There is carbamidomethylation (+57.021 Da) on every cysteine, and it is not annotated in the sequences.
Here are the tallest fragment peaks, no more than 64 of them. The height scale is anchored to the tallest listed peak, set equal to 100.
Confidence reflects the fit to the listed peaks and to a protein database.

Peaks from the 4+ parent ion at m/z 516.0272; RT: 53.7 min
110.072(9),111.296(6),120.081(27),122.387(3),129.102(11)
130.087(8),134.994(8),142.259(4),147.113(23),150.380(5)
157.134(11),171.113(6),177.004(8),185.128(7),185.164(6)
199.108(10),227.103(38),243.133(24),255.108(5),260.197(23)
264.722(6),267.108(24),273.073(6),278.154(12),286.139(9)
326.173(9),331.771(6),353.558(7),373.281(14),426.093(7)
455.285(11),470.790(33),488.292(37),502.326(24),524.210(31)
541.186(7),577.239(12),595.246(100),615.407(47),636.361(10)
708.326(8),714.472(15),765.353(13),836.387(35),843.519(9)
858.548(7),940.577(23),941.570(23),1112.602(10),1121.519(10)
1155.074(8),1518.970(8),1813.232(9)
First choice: HEAGEALGAIGDPEVLEILK [very high]
Modifications: none | Elemental formula: C91H149N23O31 | Theoretical neutral mass: 2060.0790 Da | Mass error: +0.3 ppm | Explained intensity: 72% | Backbone bonds with an ion: 14 of 19 | Protein: Deoxyhypusine hydroxylase (DOHH, Q9BU89) | Neutral mass: 2060.080 Da
Peak identities:
y1 147.113
y2 260.197
y3 373.281
y4 502.326
y5 615.407
y6 714.472
y7 843.519
y8 940.577
y8++ 470.790
b2 267.108
b5 524.210
b6 595.246
b7 708.326
b8 765.353
b9 836.387
b12 1121.519
y1-H2O 129.102
y1-NH3 130.087
b6-H2O 577.239
AL-CO internal 157.134
LG internal 171.113
AL internal 185.128
PE-CO internal 199.108
PE internal 227.103
LE internal 243.133
IGD internal 286.139
PEV internal 326.173
VLEI internal 455.285
immonium H 110.072

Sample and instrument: The biological source of the sample is Homo sapiens. Cleaved with trypsin. Dissociation method: HCD.